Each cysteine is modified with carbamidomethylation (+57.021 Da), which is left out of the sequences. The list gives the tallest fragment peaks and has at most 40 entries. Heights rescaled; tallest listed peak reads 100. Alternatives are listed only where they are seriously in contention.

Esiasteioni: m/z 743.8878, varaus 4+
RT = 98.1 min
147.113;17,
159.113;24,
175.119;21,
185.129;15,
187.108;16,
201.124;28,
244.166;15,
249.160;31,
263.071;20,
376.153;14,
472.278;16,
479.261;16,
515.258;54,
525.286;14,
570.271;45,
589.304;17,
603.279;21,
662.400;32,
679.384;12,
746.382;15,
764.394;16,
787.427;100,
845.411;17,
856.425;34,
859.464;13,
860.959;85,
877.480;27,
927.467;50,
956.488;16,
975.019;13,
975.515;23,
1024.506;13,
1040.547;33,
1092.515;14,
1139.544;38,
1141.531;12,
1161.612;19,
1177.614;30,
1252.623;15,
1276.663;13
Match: VIHEPTSLM[Oxidation]DIFPTVVHLAGGQVPQDR
Confidence: 99%
Modifications: oxidation on M9
Molecular formula: C132H210N36O40S
Monoisotopic mass: 2971.5226 Da
Precursor mass error: -0.2 ppm
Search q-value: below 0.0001
Source protein: Arylsulfatase L (ARSL, A0AAA9SHX7)
Position in protein: 401-427
Protein's organism: Bos taurus
Order taken from the database: V1-E4, P5-S7, P13-V15, G20-V23, P24-D26
Explained peaks: 787.43 is y15 2+, 860.96 is y16 2+, 515.26 is y4, 927.47 is y9, 570.27 is b10 2+, 1139.54 is b10, 856.43 is y8, 1040.55 is y10, 1177.61 is y11, 201.12 is int(SL), 877.48 is b8, 975.52 is y18 2+ isotope, 175.12 is y1, 263.07 is int(M[Oxidation]D), 589.30 is y11 2+, 479.26 is b4, 764.39 is b7, 185.13 is int(LA), 1252.62 is b11, 746.38 is b7-H2O, 525.29 is y15 3+, 376.15 is int(LM[Oxidation]D), 1024.51 is b9, 1276.66 is y12, 975.02 is y18 2+, 859.46 is b8-H2O

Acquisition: Sampled organism(s): Bos taurus. Recorded for this sample: material: testes parenchyma. Enzymatic digestion was performed using trypsin. For these measurements the instrument was Q Exactive and fragmentation was done by HCD.